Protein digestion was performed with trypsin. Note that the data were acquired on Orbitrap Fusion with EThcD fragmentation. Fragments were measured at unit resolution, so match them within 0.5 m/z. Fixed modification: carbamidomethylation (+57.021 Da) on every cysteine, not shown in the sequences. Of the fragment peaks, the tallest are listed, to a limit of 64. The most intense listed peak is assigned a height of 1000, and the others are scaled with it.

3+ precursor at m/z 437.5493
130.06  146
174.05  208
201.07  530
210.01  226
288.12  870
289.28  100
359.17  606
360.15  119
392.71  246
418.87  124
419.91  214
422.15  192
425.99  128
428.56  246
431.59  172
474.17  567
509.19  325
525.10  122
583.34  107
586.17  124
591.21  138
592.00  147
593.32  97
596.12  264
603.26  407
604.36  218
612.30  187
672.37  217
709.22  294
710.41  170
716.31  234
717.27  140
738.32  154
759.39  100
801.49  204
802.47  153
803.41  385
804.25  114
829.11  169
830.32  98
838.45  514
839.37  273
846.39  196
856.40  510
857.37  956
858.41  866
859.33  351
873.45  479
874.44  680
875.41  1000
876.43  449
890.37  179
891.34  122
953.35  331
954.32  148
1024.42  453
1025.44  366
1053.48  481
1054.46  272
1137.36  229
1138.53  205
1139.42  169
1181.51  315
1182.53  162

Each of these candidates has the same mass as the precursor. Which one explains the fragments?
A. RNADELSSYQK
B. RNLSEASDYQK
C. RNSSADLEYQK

RNADELSSYQK (A). Matched b, y, c and z ions by option: 25 for A, 12 for B and 13 for C.

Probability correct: 99%
Fragment assignments:
| m/z | ion |
|---|---|
| 130.06 | y1-NH3 |
| 174.05 | c1 |
| 288.12 | c2 |
| 359.17 | c3 |
| 419.91 | z7²⁺ |
| 422.15 | z3 |
| 431.59 | precursor-H2O³⁺ |
| 474.17 | c4 |
| 509.19 | z4 |
| 525.10 | y4 |
| 586.17 | b5 |
| 591.21 | c10²⁺ |
| 596.12 | z5 |
| 603.26 | c5 |
| 612.30 | y5 |
| 709.22 | z6 |
| 716.31 | c6 |
| 803.41 | c7 |
| 838.45 | z7 |
| 873.45 | b8 |
| 890.37 | c8 |
| 953.35 | z8 |
| 1024.42 | z9 |
| 1053.48 | c9 |
| 1181.51 | c10 |